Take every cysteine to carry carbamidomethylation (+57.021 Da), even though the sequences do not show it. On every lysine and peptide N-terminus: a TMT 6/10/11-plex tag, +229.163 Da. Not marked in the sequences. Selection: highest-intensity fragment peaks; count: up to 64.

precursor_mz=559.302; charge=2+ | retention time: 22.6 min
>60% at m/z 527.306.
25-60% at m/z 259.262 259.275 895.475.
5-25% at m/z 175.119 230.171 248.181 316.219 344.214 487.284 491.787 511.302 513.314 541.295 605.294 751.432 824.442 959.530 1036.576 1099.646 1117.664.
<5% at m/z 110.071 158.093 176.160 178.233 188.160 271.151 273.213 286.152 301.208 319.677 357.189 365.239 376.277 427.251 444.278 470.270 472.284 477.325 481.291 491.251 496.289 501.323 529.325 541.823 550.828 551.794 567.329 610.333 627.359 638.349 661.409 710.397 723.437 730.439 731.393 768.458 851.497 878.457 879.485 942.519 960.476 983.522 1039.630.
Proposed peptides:
1) NM(ox)NPLQR, good, 90%
Modified residues: oxidation on M2
Monoisotopic mass: 1116.5913 Da
Matched intensity: 43%
Backbone bonds with an ion: 4 of 6
Protein match: PTS system trehalose-specific EIIBC component (treP, P39794)
Protein positions: 99-105
Taxon: Bacillus subtilis
Observed mass: 1116.589 Da
Order not shown by the fragments: P4-Q6
Interpreted peaks: 175.119 y1, 513.314 y4, 627.359 y5, 344.214 b1, 491.251 b2, 605.294 b3, 158.093 y1-NH3, 286.152 y2-NH3, 496.289 y4-NH3, 610.333 y5-NH3, 710.397 y6-CH4SO, 427.251 b2-CH4SO, 541.295 b3-CH4SO, 638.349 b4-CH4SO, 751.432 b5-CH4SO, 316.219 a1, 527.306 p-CH4SO++, 230.171 whole tag

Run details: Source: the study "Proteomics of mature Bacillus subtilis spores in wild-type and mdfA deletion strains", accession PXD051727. The sample is from Bacillus subtilis PY79. Sample conditions: strain: PY79; material: mature spores; extract: high pH reversed-phase peptide fraction; fraction: 4. Proteins were proteolysed with trypsin. The spectra were recorded on Orbitrap Fusion.